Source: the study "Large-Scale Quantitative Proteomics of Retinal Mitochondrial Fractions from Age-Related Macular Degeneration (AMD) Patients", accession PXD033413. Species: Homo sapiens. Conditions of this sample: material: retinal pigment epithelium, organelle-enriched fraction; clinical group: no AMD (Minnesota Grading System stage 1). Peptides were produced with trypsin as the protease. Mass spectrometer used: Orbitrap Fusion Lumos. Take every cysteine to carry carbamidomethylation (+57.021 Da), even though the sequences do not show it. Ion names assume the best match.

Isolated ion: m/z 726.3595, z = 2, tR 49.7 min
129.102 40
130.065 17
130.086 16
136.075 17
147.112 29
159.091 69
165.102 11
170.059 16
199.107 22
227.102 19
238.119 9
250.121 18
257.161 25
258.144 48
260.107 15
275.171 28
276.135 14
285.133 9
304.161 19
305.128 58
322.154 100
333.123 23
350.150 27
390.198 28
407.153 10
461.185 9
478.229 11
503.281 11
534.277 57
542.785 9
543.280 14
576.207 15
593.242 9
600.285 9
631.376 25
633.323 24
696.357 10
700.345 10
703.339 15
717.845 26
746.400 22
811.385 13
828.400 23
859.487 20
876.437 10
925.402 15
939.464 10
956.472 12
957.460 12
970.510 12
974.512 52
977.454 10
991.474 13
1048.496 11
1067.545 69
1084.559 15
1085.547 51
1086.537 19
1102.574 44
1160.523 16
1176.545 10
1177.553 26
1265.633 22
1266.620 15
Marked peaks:
| m/z | ion |
|---|---|
| 129.102 | y1-18 |
| 130.086 | y1-17 |
| 136.075 | imm. Y |
| 147.112 | y1 |
| 159.091 | imm. W |
| 257.161 | y2-18 |
| 258.144 | y2-17 |
| 275.171 | y2 |
| 322.154 | a2 |
| 350.150 | b2 |
| 390.198 | y3 |
| 407.153 | YQD internal |
| 461.185 | b3-17 |
| 503.281 | y4 |
| 542.785 | y9-18^2 |
| 543.280 | y9-17^2 |
| 576.207 | b4-17 |
| 593.242 | b4 |
| 631.376 | y5 |
| 633.323 | y10^2 |
| 717.845 | precursor-17^2 |
| 746.400 | y6 |
| 859.487 | y7 |
| 974.512 | y8 |
| 1084.559 | y9-18 |
| 1085.547 | y9-17 |
| 1102.574 | y9 |
| 1160.523 | b9-17 |
| 1177.553 | b9 |
| 1265.633 | y10 |
Best hit: WYQDLDKIDQK - confident, 99%
Molecular formula: C66H98N16O21
Calculated mass: 1450.7092 Da
Matched intensity: 58%
Bond coverage: 10 of 10
Observed mass: 1450.704 Da
Order not fixed by the main ion series: none